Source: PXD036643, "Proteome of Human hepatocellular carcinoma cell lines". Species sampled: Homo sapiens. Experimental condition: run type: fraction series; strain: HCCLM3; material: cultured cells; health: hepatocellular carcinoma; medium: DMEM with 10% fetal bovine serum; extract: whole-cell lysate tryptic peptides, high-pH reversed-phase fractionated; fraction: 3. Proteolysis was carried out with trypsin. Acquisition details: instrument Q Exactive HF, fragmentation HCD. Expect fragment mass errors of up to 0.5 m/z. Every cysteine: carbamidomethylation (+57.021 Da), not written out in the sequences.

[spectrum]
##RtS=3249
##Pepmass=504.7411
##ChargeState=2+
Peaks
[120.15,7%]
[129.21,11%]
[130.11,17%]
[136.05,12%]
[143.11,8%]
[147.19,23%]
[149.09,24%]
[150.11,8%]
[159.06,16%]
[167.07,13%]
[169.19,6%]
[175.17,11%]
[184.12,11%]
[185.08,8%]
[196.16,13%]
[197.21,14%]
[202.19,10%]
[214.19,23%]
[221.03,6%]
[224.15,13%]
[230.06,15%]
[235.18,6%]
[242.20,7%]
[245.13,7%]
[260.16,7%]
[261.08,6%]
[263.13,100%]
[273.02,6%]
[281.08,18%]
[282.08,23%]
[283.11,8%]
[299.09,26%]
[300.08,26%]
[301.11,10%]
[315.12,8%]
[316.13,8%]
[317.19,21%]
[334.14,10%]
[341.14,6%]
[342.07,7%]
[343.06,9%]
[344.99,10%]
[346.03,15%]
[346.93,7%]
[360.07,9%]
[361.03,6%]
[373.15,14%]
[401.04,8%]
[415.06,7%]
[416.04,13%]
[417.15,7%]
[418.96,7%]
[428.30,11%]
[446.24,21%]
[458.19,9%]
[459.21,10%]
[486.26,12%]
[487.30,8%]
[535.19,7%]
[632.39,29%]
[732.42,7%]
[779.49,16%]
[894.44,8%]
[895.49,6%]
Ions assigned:
147.19: y1
260.16: y2
317.19: y3
446.24: y4
632.39: y5
779.49: y6
894.44: y7
230.06: b2
129.21: y1-H2O
130.11: y1-NH3
242.20: y2-H2O
428.30: y4-H2O
360.07: b3-NH3
732.42: b6-NH3
202.19: a2
120.15: imm(F)
159.06: imm(W)
Ranking:
1. NDFWEGIK (0.99)
Mods: none | Calculated mass: 1007.4712 Da | Error: -3.6 ppm | Share of listed intensity explained: 28% | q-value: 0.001 | Protein's organism: Homo sapiens | Observed mass: 1007.468 Da